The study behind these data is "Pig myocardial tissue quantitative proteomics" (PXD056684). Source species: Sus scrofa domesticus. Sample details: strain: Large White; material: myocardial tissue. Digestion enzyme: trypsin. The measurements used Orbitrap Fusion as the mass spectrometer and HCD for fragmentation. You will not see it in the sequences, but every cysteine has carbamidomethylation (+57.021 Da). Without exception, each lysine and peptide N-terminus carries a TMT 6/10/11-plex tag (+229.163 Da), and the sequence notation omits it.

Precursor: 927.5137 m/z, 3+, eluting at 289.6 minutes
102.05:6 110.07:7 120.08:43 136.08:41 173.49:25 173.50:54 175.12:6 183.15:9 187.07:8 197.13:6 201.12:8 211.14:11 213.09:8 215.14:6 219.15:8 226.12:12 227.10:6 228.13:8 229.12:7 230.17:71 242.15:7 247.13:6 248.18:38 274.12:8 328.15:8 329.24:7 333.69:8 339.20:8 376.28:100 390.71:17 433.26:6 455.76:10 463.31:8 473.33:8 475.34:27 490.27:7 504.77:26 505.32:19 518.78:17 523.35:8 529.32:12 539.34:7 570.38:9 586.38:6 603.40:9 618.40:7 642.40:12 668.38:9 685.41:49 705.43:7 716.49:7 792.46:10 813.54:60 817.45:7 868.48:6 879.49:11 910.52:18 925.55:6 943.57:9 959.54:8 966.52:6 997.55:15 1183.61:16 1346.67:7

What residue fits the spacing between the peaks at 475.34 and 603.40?
The spacing comes out at 128.06. That corresponds to glutamine (Q), residue mass 128.06.

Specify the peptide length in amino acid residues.
It contains 20 residues.

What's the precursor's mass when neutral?
2779.519 Da, where the mass equals 3 times (m/z − 1.00728).

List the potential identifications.
1. VLQDPQSGEYFVFDLPLQVK [99%]

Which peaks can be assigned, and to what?
376.28 = y1; 475.34 = y2; 603.40 = y3; 716.49 = y4; 813.54 = y5; 329.24 = b1; 570.38 = b3; 685.41 = b4; 910.52 = b6; 997.55 = b7; 1183.61 = b9; 1346.67 = b10; 586.38 = y3-17; 668.38 = b4-17; 183.15 = internal LP-28; 187.07 = internal GE; 201.12 = internal DL-28; 211.14 = internal LP; 213.09 = internal DP; 226.12 = internal PQ; 228.13 = internal QV; 229.12 = internal DL; 242.15 = internal LQ; 339.20 = internal PLQ; 102.05 = immonium E; 120.08 = immonium F; 136.08 = immonium Y; 230.17 = tag ion

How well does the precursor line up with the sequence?
The expected m/z is 927.5140, making the error -0.3 ppm.

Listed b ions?
b1, b3, b4, b6, b7, b9 and b10.

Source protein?
DUF4585 domain-containing protein (A0A8D1NIL6), residues 1268 to 1287 (other genes whose proteins hold it: 10).